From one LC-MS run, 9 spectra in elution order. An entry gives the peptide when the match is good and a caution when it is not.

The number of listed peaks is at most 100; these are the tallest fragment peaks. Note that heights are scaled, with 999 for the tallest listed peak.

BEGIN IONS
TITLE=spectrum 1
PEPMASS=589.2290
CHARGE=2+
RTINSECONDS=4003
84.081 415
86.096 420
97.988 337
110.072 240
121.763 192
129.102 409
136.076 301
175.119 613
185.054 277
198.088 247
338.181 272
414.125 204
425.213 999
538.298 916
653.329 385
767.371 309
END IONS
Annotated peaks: 86.096 imm L/I, 136.076 imm Y, 175.119 y1, 198.088 b3-H3PO4, 338.181 y2, 425.213 y3, 538.298 y4, 653.329 y5, 767.371 y6
Interpretation: AGS(ph)DNDLSYR
Reliability: 99%
Also possible: none found
Mods: phosphorylation on S3
Matched intensity: 68%

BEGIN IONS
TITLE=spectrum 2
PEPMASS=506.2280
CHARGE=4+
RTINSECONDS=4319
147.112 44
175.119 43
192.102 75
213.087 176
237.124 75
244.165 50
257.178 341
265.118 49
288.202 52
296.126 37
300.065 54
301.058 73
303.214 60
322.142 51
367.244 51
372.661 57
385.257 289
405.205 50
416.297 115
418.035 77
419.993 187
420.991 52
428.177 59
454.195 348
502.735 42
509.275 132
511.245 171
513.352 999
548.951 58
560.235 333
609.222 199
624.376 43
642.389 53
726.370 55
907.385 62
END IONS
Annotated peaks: 147.112 y1, 213.087 PD internal, 237.124 a2, 257.178 y4 2+, 265.118 b2, 303.214 y2, 367.244 PLR internal, 416.297 y3, 454.195 b7-H3PO4 2+, 509.275 y8 2+, 513.352 y4, 560.235 b9-H3PO4 2+, 609.222 b9 2+, 624.376 y5-H2O, 642.389 y5, 726.370 b6-H3PO4, 907.385 b7-H3PO4
Interpretation: YTHRS(ph)VT(ph)PDYEPLRK
Reliability: 75%
Also possible: YT(ph)HRSVT(ph)PDYEPLRK (confidence 20%)
The site of the modification is ambiguous.

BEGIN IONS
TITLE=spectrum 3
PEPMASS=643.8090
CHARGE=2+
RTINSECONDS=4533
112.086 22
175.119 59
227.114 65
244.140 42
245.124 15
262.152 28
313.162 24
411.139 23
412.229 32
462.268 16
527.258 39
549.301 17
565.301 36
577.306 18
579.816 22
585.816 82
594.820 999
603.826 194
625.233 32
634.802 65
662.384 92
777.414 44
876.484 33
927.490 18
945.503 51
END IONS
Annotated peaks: 112.086 imm R-NH3, 175.119 y1, 227.114 b2-NH3, 244.140 b2, 245.124 y2-NH3, 262.152 y2, 313.162 b3-H3PO4, 411.139 b3, 412.229 b4-H3PO4, 462.268 y4, 527.258 b5-H3PO4, 549.301 y5, 594.820 prec-H3PO4 2+, 625.233 b5, 634.802 prec-H2O 2+, 662.384 y6, 777.414 y7, 876.484 y8, 927.490 b9-H3PO4, 945.503 y9-H3PO4
Interpretation: SRS(ph)VDLSSISR
Reliability: 98%
Also possible: none found
Mods: phosphorylation on S3
Matched intensity: 83%

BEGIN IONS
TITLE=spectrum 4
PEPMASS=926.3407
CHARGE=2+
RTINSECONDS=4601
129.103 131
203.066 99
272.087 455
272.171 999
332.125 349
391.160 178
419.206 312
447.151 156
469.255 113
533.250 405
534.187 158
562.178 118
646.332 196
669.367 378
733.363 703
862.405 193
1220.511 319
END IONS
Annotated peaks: 203.066 b2, 272.087 b3-H3PO4, 272.171 y2, 419.206 y3, 533.250 y4, 534.187 b5-H3PO4, 646.332 y5, 669.367 y6-CH4SO, 733.363 y6, 862.405 y7, 1220.511 y10
Interpretation: SDS(ph)FDDDQESLNM(ox)PR
Reliability: 98%
Also possible: none found
Mods: phosphorylation on S3 and oxidation on M13
Matched intensity: 80%

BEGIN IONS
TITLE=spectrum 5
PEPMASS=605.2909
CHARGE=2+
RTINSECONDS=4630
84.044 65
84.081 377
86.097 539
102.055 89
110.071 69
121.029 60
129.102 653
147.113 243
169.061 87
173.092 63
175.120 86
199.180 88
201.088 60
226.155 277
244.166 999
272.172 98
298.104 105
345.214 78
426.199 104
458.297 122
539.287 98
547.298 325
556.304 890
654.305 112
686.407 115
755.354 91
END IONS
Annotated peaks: 84.044 imm E-H2O, 84.081 imm K-NH3, 86.097 imm L/I, 102.055 imm E, 129.102 y1-H2O, 147.113 y1, 169.061 b2-H3PO4, 226.155 y2-H2O, 244.166 y2, 298.104 b3-H3PO4, 345.214 y3, 426.199 b4-H3PO4, 458.297 y4, 539.287 b5-H3PO4, 556.304 prec-H3PO4 2+, 654.305 b6-H3PO4, 686.407 y6
Interpretation: (ac)-S(ph)GEKIDITPK
Reliability: 99%
Also possible: none found
Mods: acetylation on the N-terminus and phosphorylation on S1
Matched intensity: 84%

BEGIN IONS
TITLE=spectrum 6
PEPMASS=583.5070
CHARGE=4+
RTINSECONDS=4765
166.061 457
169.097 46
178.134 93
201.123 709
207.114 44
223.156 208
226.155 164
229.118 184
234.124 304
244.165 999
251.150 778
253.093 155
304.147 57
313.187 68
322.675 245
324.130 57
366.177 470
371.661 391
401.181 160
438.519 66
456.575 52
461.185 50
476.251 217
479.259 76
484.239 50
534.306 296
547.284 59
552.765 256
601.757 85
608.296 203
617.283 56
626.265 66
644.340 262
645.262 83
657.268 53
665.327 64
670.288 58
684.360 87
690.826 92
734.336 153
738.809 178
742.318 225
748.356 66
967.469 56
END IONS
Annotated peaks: 169.097 PA internal, 201.123 DL-CO internal, 223.156 a2, 226.155 y2-H2O, 229.118 DL internal, 244.165 y2, 251.150 b2, 253.093 HD internal, 313.187 y3-H3PO4, 322.675 y6-H3PO4 2+, 324.130 EHG internal, 366.177 b3, 371.661 y6 2+, 461.185 HGEH internal, 476.251 y4-H3PO4, 479.259 b4, 484.239 y9-H3PO4 2+, 547.284 y5-H3PO4, 552.765 y10-H3PO4 2+, 601.757 y10 2+, 608.296 b5, 617.283 y11-H3PO4 2+, 644.340 y6-H3PO4, 645.262 y5, 657.268 y11-H2O 2+, 665.327 b6, 690.826 y12-H3PO4 2+, 734.336 y13-H3PO4 2+, 742.318 y6, 748.356 b7-H2O, 967.469 y9-H3PO4
Interpretation: IHDLEGTSFEHGEHPAYS(ph)PK
Reliability: 99%
Also possible: none found
Mods: phosphorylation on S18
Matched intensity: 77%

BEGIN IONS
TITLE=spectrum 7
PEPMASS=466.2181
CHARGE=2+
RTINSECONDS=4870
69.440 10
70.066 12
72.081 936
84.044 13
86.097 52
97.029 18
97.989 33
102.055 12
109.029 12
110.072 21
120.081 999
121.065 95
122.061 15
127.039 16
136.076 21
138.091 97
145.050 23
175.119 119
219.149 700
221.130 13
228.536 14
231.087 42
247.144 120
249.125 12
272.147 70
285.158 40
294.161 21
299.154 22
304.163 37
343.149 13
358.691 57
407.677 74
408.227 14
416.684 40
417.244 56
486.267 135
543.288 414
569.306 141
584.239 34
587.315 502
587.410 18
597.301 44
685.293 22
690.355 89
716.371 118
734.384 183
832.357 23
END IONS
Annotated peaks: 72.081 imm V, 84.044 imm E-H2O, 86.097 imm L/I, 102.055 imm E, 120.081 imm F, 175.119 y1, 219.149 a2, 221.130 FT-CO internal, 247.144 b2, 249.125 FT internal, 294.161 y5-H3PO4 2+, 304.163 y2, 343.149 y5 2+, 407.677 y6-H2O 2+, 416.684 y6 2+, 417.244 y3, 486.267 y4-H3PO4, 584.239 y4, 587.315 y5-H3PO4, 685.293 y5, 734.384 y6-H3PO4, 832.357 y6
Interpretation: VFTS(ph)LER
Reliability: 99%
Also possible: none found
Mods: phosphorylation on S4
Matched intensity: 74%

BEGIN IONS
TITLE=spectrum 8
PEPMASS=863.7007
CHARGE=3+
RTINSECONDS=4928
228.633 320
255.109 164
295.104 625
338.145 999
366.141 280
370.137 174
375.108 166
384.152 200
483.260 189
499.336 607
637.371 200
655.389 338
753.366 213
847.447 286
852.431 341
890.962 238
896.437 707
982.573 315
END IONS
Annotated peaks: 384.152 b4-H3PO4, 483.260 y8 2+, 499.336 y4, 655.389 y6-H3PO4, 753.366 y6, 847.447 y16-H3PO4 2+, 852.431 y7, 890.962 y17-H3PO4 2+, 896.437 y16 2+, 982.573 y9-H3PO4
Interpretation: ENS(ph)ANDSPANTNDVDIVSS(ph)PVKR
Reliability: 50%
Also possible: ENSANDS(ph)PANTNDVDIVSS(ph)PVKR (confidence 25%); ENS(ph)ANDSPANTNDVDIVS(ph)SPVKR (confidence 10%)
The site of the modification is ambiguous.

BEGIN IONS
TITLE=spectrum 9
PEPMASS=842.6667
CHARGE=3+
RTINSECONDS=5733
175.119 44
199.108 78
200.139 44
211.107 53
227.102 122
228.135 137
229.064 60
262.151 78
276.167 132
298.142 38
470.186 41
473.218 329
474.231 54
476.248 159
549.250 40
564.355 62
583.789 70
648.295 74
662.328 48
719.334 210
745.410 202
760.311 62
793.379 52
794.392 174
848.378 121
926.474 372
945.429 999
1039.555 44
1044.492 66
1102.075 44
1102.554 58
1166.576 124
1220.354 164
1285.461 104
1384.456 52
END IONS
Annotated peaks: 175.119 y1, 199.108 PE-CO internal, 227.102 PE internal, 276.167 y2, 298.142 PEA internal, 470.186 PEAGD internal, 473.218 y9 2+, 476.248 y4, 648.295 y6, 719.334 y7, 848.378 y8, 945.429 y9, 1044.492 y10, 1220.354 b10, 1285.461 b11-H3PO4
Interpretation: S(ph)QFSDDETDDYVVPEAGDAETR
Reliability: 45%
Also possible: SQFS(ph)DDETDDYVVPEAGDAETR (confidence 25%); SQFSDDET(ph)DDYVVPEAGDAETR (confidence 10%); SQFSDDETDDY(ph)VVPEAGDAETR (confidence 5%)
The site of the modification is ambiguous.

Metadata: Source species: Caenorhabditis elegans. Young adult worms sonicated in PTS buffer; biotinylated proteins enriched on streptavidin agarose; reduced, alkylated, trypsin digested, detergent removed, C18 desalted. Proteins were digested with trypsin. For these measurements the instrument was Q Exactive HF and fragmentation was done by HCD.